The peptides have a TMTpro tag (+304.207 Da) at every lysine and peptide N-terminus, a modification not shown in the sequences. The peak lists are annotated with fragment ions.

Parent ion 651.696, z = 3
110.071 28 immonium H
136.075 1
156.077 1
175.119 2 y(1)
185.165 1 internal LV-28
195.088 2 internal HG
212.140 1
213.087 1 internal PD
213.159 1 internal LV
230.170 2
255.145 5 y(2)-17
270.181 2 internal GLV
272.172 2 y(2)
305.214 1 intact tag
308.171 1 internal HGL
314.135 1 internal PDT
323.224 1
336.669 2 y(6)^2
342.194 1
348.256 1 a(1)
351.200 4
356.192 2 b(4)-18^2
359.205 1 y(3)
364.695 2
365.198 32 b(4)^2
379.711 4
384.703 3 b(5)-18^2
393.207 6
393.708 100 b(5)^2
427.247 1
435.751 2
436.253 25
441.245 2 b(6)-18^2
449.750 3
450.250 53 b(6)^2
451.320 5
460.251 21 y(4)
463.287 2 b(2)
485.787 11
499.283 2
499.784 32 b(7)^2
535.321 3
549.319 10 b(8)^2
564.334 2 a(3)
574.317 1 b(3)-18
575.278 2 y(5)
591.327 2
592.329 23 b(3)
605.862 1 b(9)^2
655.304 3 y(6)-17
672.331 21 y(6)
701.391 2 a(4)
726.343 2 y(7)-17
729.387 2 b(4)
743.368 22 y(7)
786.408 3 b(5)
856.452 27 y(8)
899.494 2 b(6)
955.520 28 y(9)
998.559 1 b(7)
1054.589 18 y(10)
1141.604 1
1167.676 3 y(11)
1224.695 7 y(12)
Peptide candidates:
* ASEHGLVVIAPDTSPR [very high]
Modified residues: only the fixed ones
Theoretical neutral mass: 1952.0652 Da
Explained intensity: 86%
Cleavages seen: 14 of 15
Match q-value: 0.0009
Protein: S-formylglutathione hydrolase (Esd, Q9R0P3)

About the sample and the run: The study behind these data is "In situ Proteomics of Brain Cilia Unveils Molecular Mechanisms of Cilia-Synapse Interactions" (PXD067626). Origin (species): Mus musculus. The sample: extract: streptavidin-enriched biotinylated proteins; fraction: fraction 4. Proteins were cut into peptides with trypsin. Note that fragmentation was by HCD.